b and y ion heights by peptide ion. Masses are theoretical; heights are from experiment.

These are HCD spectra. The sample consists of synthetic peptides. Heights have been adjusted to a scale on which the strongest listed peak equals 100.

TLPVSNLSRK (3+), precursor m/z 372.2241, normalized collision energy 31
147.11 6 y1
215.14 15 b2
303.21 1 y2
352.71 9 y6++
390.25 15 y3
402.24 9 y7++
450.77 22 y8++
503.33 9 y4
617.37 13 y5
704.40 100 y6
803.47 31 y7

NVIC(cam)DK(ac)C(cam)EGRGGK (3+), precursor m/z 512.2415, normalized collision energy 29
147.11 1 y1
214.12 14 b2
261.16 1 y3
327.20 2 b3
467.23 7 y8++
474.28 4 y5
524.75 8 y9++
603.32 2 y6
604.76 51 y10++
661.30 100 y11++
666.30 5 b11++
710.84 4 y12++
763.35 5 y7
933.46 3 y8
1048.48 6 y9
1208.51 1 y10

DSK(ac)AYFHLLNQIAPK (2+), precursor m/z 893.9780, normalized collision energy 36
147.11 26 y1
203.07 2 b2
244.17 100 y2
315.20 30 y3
373.17 53 b3
392.24 1 y7++
428.29 4 y4
444.21 33 b4
446.20 2 b7++
502.75 3 b8++
517.31 4 y9++
556.35 3 y5
607.27 9 b5
616.31 3 b10++
670.39 7 y6
680.34 2 b11++
754.34 6 b6
783.47 9 y7
891.40 31 b7
896.56 9 y8
1004.48 25 b8
1033.62 9 y9
1117.57 18 b9
1180.68 6 y10
1231.61 16 b10
1343.75 3 y11
1359.67 16 b11
1414.78 2 y12
1472.75 4 b12
1543.79 3 b13

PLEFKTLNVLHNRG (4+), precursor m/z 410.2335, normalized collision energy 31
211.14 24 b2
232.14 3 y2
242.12 24 y4++
298.67 11 y5++
340.19 32 b3
341.86 2 y9+++
346.18 35 y3
348.20 6 y6++
405.22 23 y7++
433.58 7 y11+++
461.76 19 y8++
472.27 3 b8++
476.60 1 y12+++
483.24 100 y4
487.26 9 b4
512.29 20 y9++
514.29 9 y13+++
521.80 1 b9++
576.34 12 y10++
596.33 43 y5
615.35 5 b5
649.87 11 y11++
695.39 11 y6
714.39 4 y12++
809.44 17 y7
922.52 3 y8
943.52 2 b8
1023.57 6 y9

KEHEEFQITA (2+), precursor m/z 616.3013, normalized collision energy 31
191.10 74 y2
258.14 4 b2
304.19 4 y3
395.20 8 b3
400.68 10 b6++
464.71 86 b7++
521.25 25 b8++
524.25 8 b4
571.78 12 b9++
653.29 17 b5
708.36 5 y6
800.36 23 b6
928.42 100 b7
1041.50 44 b8

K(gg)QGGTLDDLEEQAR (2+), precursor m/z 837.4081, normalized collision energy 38
175.12 19 y1
246.16 7 y2
371.20 11 b2
374.21 19 y3
428.23 4 b3
485.25 3 b4
503.26 24 y4
586.28 2 b10++
632.30 13 y5
745.38 57 y6
860.41 48 y7
975.44 31 y8
1088.52 20 y9
1171.56 1 b10
1189.57 13 y10
1246.59 19 y11
1303.61 100 y12
1431.67 12 y13

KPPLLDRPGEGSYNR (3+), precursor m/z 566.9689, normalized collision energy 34
175.12 3 y1
226.15 4 b2
518.25 12 y9++
575.77 3 y10++
596.28 3 y5
632.31 15 y11++
688.85 17 y12++
737.38 100 y13++
785.90 27 y14++
879.40 6 y8

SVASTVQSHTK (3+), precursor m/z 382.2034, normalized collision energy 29
147.11 24 y1
187.11 77 b2
248.16 19 y2
258.14 13 b3
350.19 17 y6++
385.22 15 y3
400.72 31 y7++
444.23 35 y8++
449.22 4 b9++
472.25 49 y4
479.75 29 y9++
600.31 100 y5
699.38 82 y6
800.43 61 y7
887.46 17 y8
897.44 4 b9

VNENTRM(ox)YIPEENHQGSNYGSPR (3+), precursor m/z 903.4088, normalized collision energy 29
272.17 6 y2
359.20 6 y3
512.73 18 b8++
551.75 35 y10++
608.78 18 y11++
673.30 12 y12++
693.33 12 y6
780.36 12 y7
786.35 100 y14++
837.38 88 y8
842.89 12 y15++
861.39 6 b7
872.39 24 b14++
936.42 35 b15++
965.44 71 y9
1024.45 12 b8
1102.50 12 y10
1137.54 65 b9
1216.55 12 y11
1492.67 6 b12
1571.68 24 y14

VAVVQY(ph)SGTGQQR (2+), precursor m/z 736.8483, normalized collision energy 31
171.11 57 b2
175.12 8 y1
270.18 87 b3
303.18 10 y2
369.25 14 b4
431.24 5 y3
488.26 19 y4
497.31 4 b5
552.73 33 y9++
589.31 10 y5
602.26 34 y10++
646.33 32 y6
651.80 4 y11++
733.36 72 y7
740.34 4 b6
976.39 100 y8
1104.45 41 y9
1203.52 63 y10
1302.58 9 y11
1373.62 1 y12

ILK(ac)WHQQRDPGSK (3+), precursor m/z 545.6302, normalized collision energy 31
147.11 9 y1
227.18 5 b2
234.14 4 y2
291.17 2 y3
388.22 100 y4
397.28 10 b3
458.24 3 y8++
526.77 22 y9++
619.80 36 y10++
624.34 59 b9++
704.86 86 y11++
761.40 64 y12++
915.46 3 y8
1052.52 3 y9

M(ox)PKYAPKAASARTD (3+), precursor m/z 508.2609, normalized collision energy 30
235.09 2 y2
245.10 8 b2
304.15 2 b5++
346.17 3 y7++
352.68 10 b6++
373.19 3 b3
391.19 3 y3
410.22 4 y8++
416.72 30 b7++
452.24 36 b8++
458.75 23 y9++
462.23 11 y4
487.76 12 b9++
494.26 8 y10++
536.25 5 b4
549.26 55 y5
575.80 30 y11++
607.29 46 b5
620.30 79 y6
639.84 27 y12++
644.85 3 b12++
688.37 22 y13++
691.34 100 y7
704.34 4 b6
819.43 8 y8
832.44 7 b7
916.48 5 y9